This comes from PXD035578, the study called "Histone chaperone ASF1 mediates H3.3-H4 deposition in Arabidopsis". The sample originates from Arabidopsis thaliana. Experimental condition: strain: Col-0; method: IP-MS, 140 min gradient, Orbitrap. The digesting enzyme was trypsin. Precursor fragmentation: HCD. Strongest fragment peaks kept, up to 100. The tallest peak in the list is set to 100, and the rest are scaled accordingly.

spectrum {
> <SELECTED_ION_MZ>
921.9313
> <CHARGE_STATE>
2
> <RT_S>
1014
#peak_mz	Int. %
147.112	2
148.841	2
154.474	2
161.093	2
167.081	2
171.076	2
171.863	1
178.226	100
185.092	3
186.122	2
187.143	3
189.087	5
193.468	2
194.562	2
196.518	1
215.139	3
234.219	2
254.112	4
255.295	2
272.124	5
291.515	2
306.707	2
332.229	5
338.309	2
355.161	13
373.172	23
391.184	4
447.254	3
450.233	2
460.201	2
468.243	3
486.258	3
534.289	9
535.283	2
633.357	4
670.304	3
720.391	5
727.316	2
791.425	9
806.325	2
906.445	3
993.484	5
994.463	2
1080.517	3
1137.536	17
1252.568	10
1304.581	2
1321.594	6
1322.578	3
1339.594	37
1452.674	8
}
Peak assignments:
ion	m/z
y1 +K	147.112
y3 +GK	332.229
y4 +D	447.254
y5 +S	534.289
y6 +V	633.357
y7 +S	720.391
y8 +A	791.425
y9 +D	906.445
y10 +S	993.484
y11 +S	1080.517
y12 +G	1137.536
y13 +D	1252.568
y14 +S	1339.594
y14^2	670.304
y15 +I	1452.674
b2 +ST	189.087
b4 +TT	391.184
y14-18	1321.594
y14-17	1322.578
b2-18	171.076
b3-18	272.124
b4-18	373.172
b5-18	486.258
a2	161.093
int. GK	186.122
int. TI-28	187.143
int. TI	215.139
Proposed peptide: STTTISDGSSDASVSDGKK
Chance of being right: 99%
Alternative assignments: n/a
Backbone bonds with an ion: 15 of 18 | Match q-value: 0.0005 | Measured neutral mass: 1841.848 Da